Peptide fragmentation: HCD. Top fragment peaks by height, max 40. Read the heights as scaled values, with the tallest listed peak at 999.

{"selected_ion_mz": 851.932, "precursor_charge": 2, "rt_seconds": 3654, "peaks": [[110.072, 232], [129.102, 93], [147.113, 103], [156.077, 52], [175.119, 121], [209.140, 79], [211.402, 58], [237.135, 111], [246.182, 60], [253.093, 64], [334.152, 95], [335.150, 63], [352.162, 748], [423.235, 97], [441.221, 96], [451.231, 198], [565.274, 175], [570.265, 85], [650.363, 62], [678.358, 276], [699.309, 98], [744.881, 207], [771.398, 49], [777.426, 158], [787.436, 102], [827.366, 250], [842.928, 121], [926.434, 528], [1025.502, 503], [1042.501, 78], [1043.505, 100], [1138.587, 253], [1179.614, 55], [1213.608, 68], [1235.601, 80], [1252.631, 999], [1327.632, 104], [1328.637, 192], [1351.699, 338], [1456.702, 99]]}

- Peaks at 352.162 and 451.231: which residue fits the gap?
  A gap of 99.069 fits valine (V), residue mass 99.068.

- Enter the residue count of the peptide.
  It contains 14 residues.

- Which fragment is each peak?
  175.119 y1 +R | 441.221 y3 +HE | 570.265 y4 +E | 699.309 y5 +E | 827.366 y6 +Q | 926.434 y7 +V | 1025.502 y8 +V | 1138.587 y9 +L | 1252.631 y10 +N | 1351.699 y11 +V | 744.881 y12++ +H | 352.162 b3 +VDH | 451.231 b4 +V | 565.274 b5 +N | 678.358 b6 +L | 777.426 b7 +V | 1235.601 y10-NH3 | 334.152 b3-H2O | 423.235 a4 | 650.363 a6 | 842.928 p-H2O++ | 209.140 HV-CO internal | 237.135 HV internal | 253.093 DH internal | 110.072 immonium H

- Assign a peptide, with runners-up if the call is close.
  VDHVNLVVQEEHER (99%)

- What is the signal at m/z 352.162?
  The signal at m/z 352.162 is annotated b3: the first 3 residues (VDH), charge 1+.

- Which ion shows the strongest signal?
  The ion at m/z 1252.631 is y10, corresponding to the last 10 residues (NLVVQEEHER), charge 1+.

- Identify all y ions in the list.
  y1, y3, y4, y5, y6, y7, y8, y9, y10, y11 and y12.